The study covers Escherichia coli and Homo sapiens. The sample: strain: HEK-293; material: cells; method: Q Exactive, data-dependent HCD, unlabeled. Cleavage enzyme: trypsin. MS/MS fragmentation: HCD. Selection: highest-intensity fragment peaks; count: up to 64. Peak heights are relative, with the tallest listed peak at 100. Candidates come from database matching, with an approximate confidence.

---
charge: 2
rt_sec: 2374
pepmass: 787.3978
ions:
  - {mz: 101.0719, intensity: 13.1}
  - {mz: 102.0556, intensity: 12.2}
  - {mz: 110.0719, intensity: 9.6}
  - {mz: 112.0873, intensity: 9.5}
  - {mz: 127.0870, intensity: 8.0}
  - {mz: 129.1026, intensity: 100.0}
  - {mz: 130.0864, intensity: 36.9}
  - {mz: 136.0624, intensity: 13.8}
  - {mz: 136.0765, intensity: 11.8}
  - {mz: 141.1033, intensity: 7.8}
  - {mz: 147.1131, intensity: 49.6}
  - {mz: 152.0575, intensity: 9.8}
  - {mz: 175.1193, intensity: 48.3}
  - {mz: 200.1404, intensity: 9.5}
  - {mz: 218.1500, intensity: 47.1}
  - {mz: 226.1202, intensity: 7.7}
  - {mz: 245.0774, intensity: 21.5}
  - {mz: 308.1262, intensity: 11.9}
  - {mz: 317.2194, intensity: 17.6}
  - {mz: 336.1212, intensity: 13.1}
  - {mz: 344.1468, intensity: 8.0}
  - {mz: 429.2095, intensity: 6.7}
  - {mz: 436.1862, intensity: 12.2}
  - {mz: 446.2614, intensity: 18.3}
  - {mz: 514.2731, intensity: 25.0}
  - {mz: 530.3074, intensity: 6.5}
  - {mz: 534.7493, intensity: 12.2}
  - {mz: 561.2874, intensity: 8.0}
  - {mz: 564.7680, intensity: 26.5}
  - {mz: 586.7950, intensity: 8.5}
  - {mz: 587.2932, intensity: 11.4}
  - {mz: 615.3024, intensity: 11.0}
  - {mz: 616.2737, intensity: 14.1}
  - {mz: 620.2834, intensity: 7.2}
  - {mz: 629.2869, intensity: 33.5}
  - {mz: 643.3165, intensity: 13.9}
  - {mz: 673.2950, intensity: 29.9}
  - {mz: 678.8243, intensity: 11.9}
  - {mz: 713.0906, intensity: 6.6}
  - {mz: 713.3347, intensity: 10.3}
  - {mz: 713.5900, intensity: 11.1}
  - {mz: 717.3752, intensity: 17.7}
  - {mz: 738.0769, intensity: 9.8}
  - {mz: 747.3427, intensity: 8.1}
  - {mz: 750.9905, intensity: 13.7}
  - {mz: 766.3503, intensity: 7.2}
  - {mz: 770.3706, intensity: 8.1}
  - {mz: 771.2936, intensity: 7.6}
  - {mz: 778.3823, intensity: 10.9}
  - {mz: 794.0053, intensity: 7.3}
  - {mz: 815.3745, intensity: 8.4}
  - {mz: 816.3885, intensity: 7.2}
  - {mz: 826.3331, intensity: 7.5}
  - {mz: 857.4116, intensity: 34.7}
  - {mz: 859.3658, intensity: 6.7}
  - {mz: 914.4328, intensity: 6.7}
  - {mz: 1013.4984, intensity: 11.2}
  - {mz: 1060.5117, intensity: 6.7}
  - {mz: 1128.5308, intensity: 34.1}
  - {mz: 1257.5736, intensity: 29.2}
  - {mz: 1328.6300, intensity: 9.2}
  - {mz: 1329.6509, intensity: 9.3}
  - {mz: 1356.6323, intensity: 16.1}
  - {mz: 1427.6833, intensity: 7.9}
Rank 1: (cam)-RKGDEVDGVDEVAK (low) or RK(cam)GDEVDGVDEVAK (very low) or RKGD(cam)EVDGVDEVAK (very low)
Positional isomers that this scan does not fully resolve.
Precursor neutral mass: 1572.781 Da
Assignments (best match): Imm-E 102.06, Imm-R-NH3 112.09, y1-H2O 129.10, y1-NH3 130.09, y1 147.11, y2-H2O 200.14, y2 218.15, internal DE 245.08, y3 317.22, internal DEV 344.15, b7^2 429.21, y4 446.26, b4 514.27, y5 561.29, b10^2 564.77, b11-H2O^2 620.28, b11^2 629.29, b5 643.32, b12^2 678.82, y7 717.38, prec-H2O^2 778.38, y8-NH3 815.37, b7 857.41, b8 914.43, b9 1013.50, y10 1060.51, b10 1128.53, b11 1257.57, b12 1356.63, b13 1427.68